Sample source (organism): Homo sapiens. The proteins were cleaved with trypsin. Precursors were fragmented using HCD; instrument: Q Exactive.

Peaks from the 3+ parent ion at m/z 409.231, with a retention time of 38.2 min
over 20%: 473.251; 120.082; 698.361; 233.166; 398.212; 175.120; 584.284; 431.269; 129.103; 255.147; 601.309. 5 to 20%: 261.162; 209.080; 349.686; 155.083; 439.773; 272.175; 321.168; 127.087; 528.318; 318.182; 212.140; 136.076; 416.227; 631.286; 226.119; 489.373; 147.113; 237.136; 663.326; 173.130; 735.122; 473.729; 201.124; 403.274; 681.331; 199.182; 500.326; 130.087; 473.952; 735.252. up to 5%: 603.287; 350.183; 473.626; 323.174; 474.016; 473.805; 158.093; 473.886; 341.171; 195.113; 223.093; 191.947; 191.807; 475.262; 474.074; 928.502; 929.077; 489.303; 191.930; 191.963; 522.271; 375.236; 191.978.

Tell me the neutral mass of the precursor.
M = (m/z − 1.00728) × 3 = 1224.671 Da.

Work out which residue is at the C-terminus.
Residue: arginine (R).

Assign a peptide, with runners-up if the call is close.
FLLGPPQGGSPR (0.98)

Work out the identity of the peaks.
F immonium (120.082); internal GP-28 (127.087); internal GP (155.083); y1-17 (158.093); y1 (175.120); internal PP (195.113); internal PQ (226.119); a2 (233.166); y2-17 (255.147); b2 (261.162); y2 (272.175); internal PPQ (323.174); y7-17^2+ (341.171); y7^2+ (349.686); y8^2+ (398.212); a4 (403.274); y4 (416.227); b4 (431.269); y5 (473.251); a5 (500.326); b5 (528.318); y6-17 (584.284); y6 (601.309); y7-17 (681.331); y7 (698.361)